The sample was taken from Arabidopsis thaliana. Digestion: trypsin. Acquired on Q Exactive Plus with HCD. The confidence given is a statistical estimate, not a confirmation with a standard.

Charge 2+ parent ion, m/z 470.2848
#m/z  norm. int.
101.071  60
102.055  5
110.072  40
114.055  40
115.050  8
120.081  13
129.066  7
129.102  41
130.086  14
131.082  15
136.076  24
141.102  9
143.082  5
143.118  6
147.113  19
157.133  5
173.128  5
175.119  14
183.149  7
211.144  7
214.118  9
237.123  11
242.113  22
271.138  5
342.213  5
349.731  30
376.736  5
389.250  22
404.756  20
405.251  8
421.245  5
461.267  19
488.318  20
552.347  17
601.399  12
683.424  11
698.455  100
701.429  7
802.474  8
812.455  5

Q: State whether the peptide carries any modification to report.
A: Yes, specifically acetylation on the N-terminus and a diglycine remnant of ubiquitin on K6.

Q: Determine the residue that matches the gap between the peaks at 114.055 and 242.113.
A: The gap is 128.058, which matches glutamine (Q), residue mass 128.059.

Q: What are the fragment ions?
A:
  147.113 y1+ +K
  389.250 y2+ +K(+114.04)
  488.318 y3+ +V
  601.399 y4+ +L
  698.455 y5+ +P
  349.731 y5++
  114.055 b1+ +(+42.01)-A
  242.113 b2+ +Q
  129.102 y1-H2O+
  130.086 y1-NH3+
  405.251 y6-NH3++
  214.118 a2+
  183.149 int. PL-CO
  211.144 int. PL
  342.213 int. VK(+114.04)
  552.347 int. PLVK(+114.04)
  101.071 imm Q

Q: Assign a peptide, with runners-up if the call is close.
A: (+42.01)-AQPLVK(+114.04)K
Probability correct: 99%
Alternative assignments: n/a

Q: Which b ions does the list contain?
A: b1 and b2.